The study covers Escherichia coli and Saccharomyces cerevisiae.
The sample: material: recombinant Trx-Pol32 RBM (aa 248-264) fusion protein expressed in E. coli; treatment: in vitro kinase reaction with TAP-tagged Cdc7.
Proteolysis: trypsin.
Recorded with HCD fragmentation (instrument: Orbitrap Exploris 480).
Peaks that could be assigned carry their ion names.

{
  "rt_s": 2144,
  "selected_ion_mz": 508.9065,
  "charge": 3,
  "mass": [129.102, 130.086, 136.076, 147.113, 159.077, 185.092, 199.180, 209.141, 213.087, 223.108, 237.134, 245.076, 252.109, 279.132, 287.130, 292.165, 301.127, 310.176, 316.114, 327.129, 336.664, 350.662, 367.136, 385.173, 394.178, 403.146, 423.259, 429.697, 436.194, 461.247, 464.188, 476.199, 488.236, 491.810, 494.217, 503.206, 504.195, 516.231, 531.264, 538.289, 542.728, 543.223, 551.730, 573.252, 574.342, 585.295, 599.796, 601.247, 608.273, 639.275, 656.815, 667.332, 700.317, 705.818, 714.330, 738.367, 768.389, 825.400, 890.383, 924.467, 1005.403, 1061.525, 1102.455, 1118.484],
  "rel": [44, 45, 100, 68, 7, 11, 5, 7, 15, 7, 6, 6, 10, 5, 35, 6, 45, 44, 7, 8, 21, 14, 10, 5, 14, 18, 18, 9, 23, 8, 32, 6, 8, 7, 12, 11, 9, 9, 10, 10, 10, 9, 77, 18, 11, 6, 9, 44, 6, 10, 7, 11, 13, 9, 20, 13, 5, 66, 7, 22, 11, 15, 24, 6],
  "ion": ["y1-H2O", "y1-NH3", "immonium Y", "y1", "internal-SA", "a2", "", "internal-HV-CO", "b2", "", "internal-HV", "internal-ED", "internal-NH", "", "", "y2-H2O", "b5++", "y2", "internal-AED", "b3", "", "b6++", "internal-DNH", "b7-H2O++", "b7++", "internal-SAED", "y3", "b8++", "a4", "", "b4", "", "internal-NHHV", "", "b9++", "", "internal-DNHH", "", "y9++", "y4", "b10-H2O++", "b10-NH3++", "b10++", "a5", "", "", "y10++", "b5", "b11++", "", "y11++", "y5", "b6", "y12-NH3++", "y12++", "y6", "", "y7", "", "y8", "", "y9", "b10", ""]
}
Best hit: PDNHHVSAEDLYK
Conf.: confident, 99%
Could also be: none in contention
Theoretical neutral mass: 1523.7005 Da; Precursor mass error: -1.8 ppm; Intensity explained: 85%; Bond coverage: 12 of 12; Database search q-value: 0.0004; Order not fixed by the main ion series: none